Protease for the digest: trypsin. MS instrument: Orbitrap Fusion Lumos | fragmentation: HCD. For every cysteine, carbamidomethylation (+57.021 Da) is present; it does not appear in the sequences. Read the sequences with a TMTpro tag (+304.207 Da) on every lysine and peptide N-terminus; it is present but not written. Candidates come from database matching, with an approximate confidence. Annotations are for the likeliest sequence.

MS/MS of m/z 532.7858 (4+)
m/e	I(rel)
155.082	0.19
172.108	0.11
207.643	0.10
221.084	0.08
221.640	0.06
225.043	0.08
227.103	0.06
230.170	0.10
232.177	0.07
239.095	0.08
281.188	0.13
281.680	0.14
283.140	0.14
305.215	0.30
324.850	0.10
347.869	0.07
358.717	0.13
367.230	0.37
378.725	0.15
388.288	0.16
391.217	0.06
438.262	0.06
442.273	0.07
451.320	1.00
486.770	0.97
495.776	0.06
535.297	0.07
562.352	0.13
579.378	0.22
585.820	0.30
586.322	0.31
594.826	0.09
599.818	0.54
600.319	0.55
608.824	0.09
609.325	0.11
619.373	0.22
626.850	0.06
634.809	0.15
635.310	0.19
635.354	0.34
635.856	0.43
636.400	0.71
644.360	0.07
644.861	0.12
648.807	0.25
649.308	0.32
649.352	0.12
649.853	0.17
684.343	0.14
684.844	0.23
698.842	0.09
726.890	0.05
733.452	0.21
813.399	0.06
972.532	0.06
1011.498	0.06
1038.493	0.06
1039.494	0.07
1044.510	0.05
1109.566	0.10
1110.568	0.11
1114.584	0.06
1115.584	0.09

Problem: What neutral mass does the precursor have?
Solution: The m/z less the proton mass (1.00728), all multiplied by 4, is 2127.114 Da.

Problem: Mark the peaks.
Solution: 451.320 (y1 +K), 579.378 (y2 +Q), 636.400 (y3 +G), 733.452 (y4 +P), 367.230 (y4(2+)), 442.273 (b1 +H), 221.640 (b1(2+)), 378.725 (b4(2+) +SAR), 648.807 (b8(2+)), 562.352 (y2-17), 281.680 (y2-17(2+)), 619.373 (y3-17), 358.717 (y4-17(2+)), 972.532 (b6-98), 486.770 (b6-98(2+)), 535.297 (b7-98(2+)), 599.818 (b8-98(2+)), 649.352 (b9-98(2+)), 155.082 (int(PG)), 227.103 (int(PE)), 283.140 (int(PGQ)), 305.215 (tag ion), 600.319 (b8-98(2+) isotope), 649.308 (b8(2+) isotope), 649.853 (b9-98(2+) isotope)

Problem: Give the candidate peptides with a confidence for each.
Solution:
  HSARFS[+79.9663]PEVPGQK (98%)

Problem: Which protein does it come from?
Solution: Microtubule-associated protein 1B (MAP1B, P46821), residues 86 to 98.